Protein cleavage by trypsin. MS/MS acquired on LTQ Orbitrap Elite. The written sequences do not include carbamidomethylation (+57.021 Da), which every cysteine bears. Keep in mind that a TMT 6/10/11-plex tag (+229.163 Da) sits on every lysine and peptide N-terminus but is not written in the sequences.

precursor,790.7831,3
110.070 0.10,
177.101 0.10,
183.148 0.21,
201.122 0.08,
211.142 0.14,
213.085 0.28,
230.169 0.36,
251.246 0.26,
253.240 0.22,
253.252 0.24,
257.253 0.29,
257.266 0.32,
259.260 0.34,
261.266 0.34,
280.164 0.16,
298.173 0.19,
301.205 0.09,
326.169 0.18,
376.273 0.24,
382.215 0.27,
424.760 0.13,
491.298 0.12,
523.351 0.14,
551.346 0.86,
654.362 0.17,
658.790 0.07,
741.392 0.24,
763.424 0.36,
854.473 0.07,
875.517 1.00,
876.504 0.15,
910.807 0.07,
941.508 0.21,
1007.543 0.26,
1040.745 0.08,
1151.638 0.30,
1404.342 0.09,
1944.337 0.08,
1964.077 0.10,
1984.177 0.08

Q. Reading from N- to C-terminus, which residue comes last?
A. K, that is, lysine.

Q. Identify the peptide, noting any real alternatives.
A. AHIPDIMVIPISISYDK, 0.99

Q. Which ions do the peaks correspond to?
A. imm. H at 110.070, cleaved tag at 230.169, internal PIS-18 at 280.164, internal PIS at 298.173, b1 at 301.205, internal IPD at 326.169, y1 at 376.273, b5^2+ at 382.215, y2 at 491.298, a3 at 523.351, b3 at 551.346, y3 at 654.362, y4 at 741.392, b5 at 763.424, y5 at 854.473, b6 at 876.504, y6 at 941.508, b7 at 1007.543, y8 at 1151.638